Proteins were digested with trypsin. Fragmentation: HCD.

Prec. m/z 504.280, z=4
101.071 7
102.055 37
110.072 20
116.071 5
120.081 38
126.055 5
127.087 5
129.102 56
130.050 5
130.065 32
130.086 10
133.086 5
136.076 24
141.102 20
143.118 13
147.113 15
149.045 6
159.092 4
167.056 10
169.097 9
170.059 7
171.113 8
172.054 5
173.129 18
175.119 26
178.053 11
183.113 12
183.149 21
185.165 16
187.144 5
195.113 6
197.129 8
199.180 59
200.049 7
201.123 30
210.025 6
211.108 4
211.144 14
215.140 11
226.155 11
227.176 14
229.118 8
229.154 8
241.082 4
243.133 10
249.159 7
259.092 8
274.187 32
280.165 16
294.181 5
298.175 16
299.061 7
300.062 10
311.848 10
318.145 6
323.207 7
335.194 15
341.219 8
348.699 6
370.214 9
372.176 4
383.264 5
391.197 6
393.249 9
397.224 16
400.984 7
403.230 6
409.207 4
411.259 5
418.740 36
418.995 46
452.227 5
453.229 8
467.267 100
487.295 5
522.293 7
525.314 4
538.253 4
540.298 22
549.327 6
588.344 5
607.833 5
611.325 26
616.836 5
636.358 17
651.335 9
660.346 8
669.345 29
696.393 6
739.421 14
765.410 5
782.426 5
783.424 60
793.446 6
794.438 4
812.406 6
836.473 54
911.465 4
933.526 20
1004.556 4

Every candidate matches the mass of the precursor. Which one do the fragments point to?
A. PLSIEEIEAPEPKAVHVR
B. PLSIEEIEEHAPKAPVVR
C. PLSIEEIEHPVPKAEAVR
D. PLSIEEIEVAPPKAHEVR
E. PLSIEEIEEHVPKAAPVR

Candidate D: PLSIEEIEVAPPKAHEVR. Matching the b and y ions to the spectrum gives 10 for A, 10 for B, 10 for C, 20 for D and 10 for E.

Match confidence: 0.99
Ions assigned: 467.267 [y8++], 836.473 [y7], 102.055 [immonium E], 418.740 [y7++], 274.187 [y2], 669.345 [b6], 175.119 [y1], 611.325 [y5], 540.298 [b5], 183.149 [a2], 110.072 [immonium H], 933.526 [y8], 280.165 [b3-H2O], 298.175 [b3], 739.421 [y6], 211.144 [b2], 311.848 [y8+++], 651.335 [b6-H2O], 370.214 [y6++], 393.249 [b4-H2O], 660.346 [internal PPKAHE], 323.207 [internal PPK], 522.293 [b5-H2O], 403.230 [y3], 782.426 [b7], 411.259 [b4], 616.836 [y11++], 383.264 [a4], 607.833 [y11-H2O++], 911.465 [b8], 1004.556 [y9], 372.176 [internal IEE]